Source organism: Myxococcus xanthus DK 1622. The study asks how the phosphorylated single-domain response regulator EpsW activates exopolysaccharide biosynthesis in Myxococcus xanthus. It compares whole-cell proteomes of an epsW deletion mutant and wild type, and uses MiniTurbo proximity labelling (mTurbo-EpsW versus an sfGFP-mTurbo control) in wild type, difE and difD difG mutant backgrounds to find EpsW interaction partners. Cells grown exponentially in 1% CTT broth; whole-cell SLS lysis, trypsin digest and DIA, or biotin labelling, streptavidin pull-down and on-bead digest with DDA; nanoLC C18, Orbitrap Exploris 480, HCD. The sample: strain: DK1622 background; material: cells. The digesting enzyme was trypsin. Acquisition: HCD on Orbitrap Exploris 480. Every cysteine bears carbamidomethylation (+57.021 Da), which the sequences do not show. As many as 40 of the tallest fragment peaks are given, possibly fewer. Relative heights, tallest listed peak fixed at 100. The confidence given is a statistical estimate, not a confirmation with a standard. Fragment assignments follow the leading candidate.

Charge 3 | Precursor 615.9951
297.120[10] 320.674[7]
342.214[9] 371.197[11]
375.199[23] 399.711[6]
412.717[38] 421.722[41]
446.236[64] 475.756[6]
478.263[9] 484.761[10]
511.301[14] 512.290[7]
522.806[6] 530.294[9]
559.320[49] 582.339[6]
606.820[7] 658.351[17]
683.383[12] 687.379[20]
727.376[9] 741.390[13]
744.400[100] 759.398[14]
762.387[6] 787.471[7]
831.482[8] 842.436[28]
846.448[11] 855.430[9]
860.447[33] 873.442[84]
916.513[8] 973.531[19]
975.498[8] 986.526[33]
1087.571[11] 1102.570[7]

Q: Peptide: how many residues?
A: Residue count: 18.

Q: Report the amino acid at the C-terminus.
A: Residue: arginine (R).

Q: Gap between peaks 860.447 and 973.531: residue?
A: Spacing 113.084 -> leucine or isoleucine (L/I), residue mass 113.084.

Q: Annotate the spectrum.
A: y3 (375.199), y4 (446.236), y5 (559.320), y6 (687.379), y7 (744.400), y8 (873.442), y9 (986.526), y10 (1087.571), b4 (342.214), b6 (530.294), b7 (658.351), b8 (759.398), b9 (860.447), b10 (973.531), b11 (1102.570), y7-NH3 (727.376), y8-H2O (855.430), y9-H2O++ (484.761), b7-H2O++ (320.674), b8-H2O (741.390), b8-H2O++ (371.197), b9-H2O (842.436), b9-H2O++ (421.722), b10-H2O++ (478.263)

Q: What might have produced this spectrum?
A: KAAASTQTTLEGQLAEAR
Estimated probability: 0.99

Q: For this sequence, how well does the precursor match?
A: That is an error of +2.3 ppm, since the calculated m/z is 615.9937.

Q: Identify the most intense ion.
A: The peak at m/z 744.400 is assigned to y7, which represents the last 7 residues (GQLAEAR), charge 1+.

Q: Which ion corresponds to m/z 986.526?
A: Peak m/z 986.526 -> y9: the last 9 residues (LEGQLAEAR), charge 1+.